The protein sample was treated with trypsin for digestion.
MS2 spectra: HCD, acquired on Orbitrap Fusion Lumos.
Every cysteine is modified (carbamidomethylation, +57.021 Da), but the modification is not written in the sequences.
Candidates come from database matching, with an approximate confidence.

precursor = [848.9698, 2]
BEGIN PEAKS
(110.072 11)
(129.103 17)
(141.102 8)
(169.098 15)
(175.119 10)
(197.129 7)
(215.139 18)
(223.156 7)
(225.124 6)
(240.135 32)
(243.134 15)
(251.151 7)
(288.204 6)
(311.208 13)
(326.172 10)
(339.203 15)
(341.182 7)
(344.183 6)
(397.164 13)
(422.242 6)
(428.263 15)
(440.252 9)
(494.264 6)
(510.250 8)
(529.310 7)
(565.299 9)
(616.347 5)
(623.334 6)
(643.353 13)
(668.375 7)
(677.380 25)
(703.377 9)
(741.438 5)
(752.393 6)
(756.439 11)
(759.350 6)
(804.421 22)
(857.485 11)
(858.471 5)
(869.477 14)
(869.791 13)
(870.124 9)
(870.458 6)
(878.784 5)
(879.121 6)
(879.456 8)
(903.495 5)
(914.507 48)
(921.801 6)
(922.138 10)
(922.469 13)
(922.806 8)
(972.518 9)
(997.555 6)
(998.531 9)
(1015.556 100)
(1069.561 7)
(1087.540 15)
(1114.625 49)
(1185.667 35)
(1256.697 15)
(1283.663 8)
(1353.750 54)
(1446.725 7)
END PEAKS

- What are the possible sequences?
  ELTPAAVTGTLNTPVGR
Certainty: 99%
Not ruled out: none

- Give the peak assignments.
  y1+ = 175.119 | y4+ = 428.263 | y5+ = 529.310 | y6+ = 643.353 | y7+ = 756.439 | y8+ = 857.485 | y9+ = 914.507 | y10+ = 1015.556 | y11+ = 1114.625 | y12+ = 1185.667 | y13+ = 1256.697 | y14+ = 1353.750 | y14++ = 677.380 | b2+ = 243.134 | b3+ = 344.183 | y10-NH3+ = 998.531 | y14-H2O++ = 668.375 | b2-H2O+ = 225.124 | b3-H2O+ = 326.172 | b5-H2O+ = 494.264 | b6-H2O+ = 565.299 | a2+ = 215.139 | internal PA-CO = 141.102 | internal PA = 169.098 | internal PV = 197.129 | internal PAA = 240.135 | internal PAAV = 339.203 | internal TPAA = 341.182 | internal PAAVT = 440.252

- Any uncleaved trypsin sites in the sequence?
  None present.

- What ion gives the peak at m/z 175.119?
  The signal at m/z 175.119 corresponds to y1+, namely the last residue (R), charge 1+.

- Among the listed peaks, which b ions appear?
  b2 and b3.